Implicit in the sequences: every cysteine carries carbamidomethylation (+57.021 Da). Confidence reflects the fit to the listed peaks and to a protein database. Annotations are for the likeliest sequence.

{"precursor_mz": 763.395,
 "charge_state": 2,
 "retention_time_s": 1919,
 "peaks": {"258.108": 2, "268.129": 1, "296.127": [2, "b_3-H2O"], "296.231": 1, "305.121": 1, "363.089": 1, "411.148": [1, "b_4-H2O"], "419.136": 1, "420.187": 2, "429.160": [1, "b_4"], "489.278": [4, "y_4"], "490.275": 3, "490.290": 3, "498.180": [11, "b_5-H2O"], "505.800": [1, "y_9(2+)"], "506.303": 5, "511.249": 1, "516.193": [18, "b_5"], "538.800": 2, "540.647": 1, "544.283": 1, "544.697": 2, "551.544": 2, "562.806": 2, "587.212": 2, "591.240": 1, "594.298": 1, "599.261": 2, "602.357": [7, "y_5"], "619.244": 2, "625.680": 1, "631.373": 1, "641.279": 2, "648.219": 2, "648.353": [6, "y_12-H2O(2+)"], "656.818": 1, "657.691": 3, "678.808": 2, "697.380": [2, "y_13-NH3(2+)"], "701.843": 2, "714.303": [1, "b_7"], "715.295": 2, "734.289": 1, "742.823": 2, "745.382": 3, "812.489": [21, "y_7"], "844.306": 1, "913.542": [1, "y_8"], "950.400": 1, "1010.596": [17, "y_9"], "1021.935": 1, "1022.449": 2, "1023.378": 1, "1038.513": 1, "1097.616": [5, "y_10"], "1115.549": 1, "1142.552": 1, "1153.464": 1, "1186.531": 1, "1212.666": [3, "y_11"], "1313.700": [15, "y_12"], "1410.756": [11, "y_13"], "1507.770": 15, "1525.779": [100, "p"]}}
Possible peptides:
  DPTN[Deamidated]SPTPLIQVSR	very high, 99%
Formula: C65H108N18O24 | Monoisotopic mass: 1524.7784 Da | Bond coverage: 9 of 13 | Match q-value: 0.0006 | Protein match: TonB-dependent outer membrane receptor ChvT (chvT, A0A0H3CCA6) | Residues: 54-67 | Taxon: Caulobacter vibrioides

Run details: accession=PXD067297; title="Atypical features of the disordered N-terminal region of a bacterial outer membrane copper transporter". Biological source: Caulobacter vibrioides NA1000. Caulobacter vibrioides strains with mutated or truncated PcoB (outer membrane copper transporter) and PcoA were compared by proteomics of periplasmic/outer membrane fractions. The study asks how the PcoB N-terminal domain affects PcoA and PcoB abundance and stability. Sample details: strain: NA1000; medium: PYE. The proteins were cleaved with trypsin. The measurements were made on timsTOF Pro.